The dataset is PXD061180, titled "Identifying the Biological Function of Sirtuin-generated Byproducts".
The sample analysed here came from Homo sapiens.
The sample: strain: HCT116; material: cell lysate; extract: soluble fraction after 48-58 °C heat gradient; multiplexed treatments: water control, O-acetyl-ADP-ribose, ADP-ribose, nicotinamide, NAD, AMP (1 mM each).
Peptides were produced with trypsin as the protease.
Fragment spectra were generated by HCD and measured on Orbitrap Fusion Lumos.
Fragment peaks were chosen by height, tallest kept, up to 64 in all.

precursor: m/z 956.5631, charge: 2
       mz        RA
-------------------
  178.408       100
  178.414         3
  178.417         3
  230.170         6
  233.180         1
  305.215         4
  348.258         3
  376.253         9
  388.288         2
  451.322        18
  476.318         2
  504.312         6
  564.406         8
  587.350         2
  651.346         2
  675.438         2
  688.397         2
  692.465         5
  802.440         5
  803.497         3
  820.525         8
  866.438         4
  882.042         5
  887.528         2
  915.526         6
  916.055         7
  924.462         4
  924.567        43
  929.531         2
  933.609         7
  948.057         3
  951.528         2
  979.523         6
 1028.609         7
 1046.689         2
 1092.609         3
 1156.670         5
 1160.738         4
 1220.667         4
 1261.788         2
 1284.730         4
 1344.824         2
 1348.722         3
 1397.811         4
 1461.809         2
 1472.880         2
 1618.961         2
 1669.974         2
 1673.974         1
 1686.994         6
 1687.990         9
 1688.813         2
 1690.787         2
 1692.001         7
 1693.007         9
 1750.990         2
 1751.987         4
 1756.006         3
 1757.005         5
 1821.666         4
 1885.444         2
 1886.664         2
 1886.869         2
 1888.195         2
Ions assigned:
mz,ion
451.322,y1
564.406,y2
692.465,y3
820.525,y4
933.609,y5
1046.689,y6
1160.738,y7
1261.788,y8
376.253,b1
504.312,b2
651.346,b3
866.438,b5
979.523,b6
1092.609,b7
1220.667,b8
1348.722,b9
1461.809,b10
675.438,y3-NH3
803.497,y4-NH3
1344.824,y9-CH4SO
1472.880,y10-CH4SO
587.350,b3-CH4SO
688.397,b4-CH4SO
802.440,b5-CH4SO
915.526,b6-CH4SO
1028.609,b7-CH4SO
1156.670,b8-CH4SO
1284.730,b9-CH4SO
1397.811,b10-CH4SO
348.258,a1
476.318,a2
951.528,a6
924.567,precursor-CH4SO++
948.057,precursor-NH3++
305.215,cleaved tag
Sequence: [TMTpro]-AQM[Oxidation]TNILQQIK[TMTpro], 0.99
Modifications: a TMTpro tag on the N-terminus, oxidation on M3 and a TMTpro tag on K11 | Formula: C71[13C]14H148N18[15N]4O24S | Calculated mass: 1911.1109 Da | Mass error: +0.4 ppm | Bond coverage: 10 of 10 | Residues whose order the peaks leave open: none